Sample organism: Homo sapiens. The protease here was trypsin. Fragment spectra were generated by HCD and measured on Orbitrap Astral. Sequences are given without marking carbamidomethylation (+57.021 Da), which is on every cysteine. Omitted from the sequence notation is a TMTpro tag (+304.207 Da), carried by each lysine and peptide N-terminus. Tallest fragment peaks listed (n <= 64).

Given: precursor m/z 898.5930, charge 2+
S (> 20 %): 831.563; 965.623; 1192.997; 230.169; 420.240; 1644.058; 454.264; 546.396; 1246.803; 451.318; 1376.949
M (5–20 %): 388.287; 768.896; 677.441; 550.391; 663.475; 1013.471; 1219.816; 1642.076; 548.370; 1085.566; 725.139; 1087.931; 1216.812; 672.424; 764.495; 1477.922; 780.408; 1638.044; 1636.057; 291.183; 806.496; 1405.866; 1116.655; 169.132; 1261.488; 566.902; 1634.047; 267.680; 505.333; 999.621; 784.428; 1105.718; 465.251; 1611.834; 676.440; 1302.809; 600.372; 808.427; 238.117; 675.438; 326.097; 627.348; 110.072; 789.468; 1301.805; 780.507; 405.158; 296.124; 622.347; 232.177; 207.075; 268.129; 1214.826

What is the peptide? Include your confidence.
1. DLKPAIVK 98%

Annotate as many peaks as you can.
420.24: b1 | 451.32: y1 | 505.33: a2 | 550.39: y2 | 663.48: y3 | 831.56: y5 | 965.62: b3 | 1246.80: b6 | 1376.95: y7

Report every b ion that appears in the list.
b1, b3 and b6.

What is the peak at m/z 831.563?
The m/z 831.563 peak is y5, meaning the last 5 residues (PAIVK), charge 1+.

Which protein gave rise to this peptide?
Pregnancy zone protein (PZP, P20742), residues 1447 to 1454 (shared; other genes: 2).

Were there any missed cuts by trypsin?
No missed sites.